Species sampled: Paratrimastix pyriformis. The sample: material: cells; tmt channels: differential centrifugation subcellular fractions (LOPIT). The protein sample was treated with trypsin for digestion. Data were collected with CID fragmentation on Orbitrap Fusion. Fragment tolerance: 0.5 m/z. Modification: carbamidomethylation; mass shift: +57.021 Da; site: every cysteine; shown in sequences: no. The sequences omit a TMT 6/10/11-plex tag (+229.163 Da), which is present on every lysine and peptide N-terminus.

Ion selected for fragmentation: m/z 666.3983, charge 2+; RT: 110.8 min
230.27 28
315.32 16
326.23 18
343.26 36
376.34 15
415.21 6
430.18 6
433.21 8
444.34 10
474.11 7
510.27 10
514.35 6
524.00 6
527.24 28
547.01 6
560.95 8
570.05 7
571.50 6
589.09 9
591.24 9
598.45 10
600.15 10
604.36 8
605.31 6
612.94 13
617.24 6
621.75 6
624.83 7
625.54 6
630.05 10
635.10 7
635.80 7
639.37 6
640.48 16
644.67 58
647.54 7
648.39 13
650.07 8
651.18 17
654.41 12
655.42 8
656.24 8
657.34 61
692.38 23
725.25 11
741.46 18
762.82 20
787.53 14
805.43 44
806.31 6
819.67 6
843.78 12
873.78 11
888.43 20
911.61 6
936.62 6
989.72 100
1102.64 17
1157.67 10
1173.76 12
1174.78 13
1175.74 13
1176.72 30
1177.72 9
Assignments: 430.18 (y4), 527.24 (y5), 640.48 (y6), 741.46 (y7), 888.43 (y8), 444.34 (b2), 591.24 (b3), 692.38 (b4), 805.43 (b5), 1157.67 (b9), 326.23 (y3-NH3), 510.27 (y5-NH3), 787.53 (b5-H2O), 315.32 (a1), 343.26 (y3 or b1), 989.72 (y9 or b7), 657.34 (precursor-H2O^2+), 806.31 (b5 iso1)
Peptide candidates:
1) ITFTLPSPAR | firm, 99%
Modified residues: only the fixed ones | Calculated mass: 1330.7812 Da | Mass error: +0.7 ppm | Bond coverage: 6 of 9 | Protein match: Vam6/Vps39-like protein vacuolar protein sorting-associated protein 39 (PAPYR_5100, A0ABQ8ULC7) | Protein's organism: Paratrimastix pyriformis | Observed mass: 1330.782 Da | Order taken from the database: I1-T2, S7-A9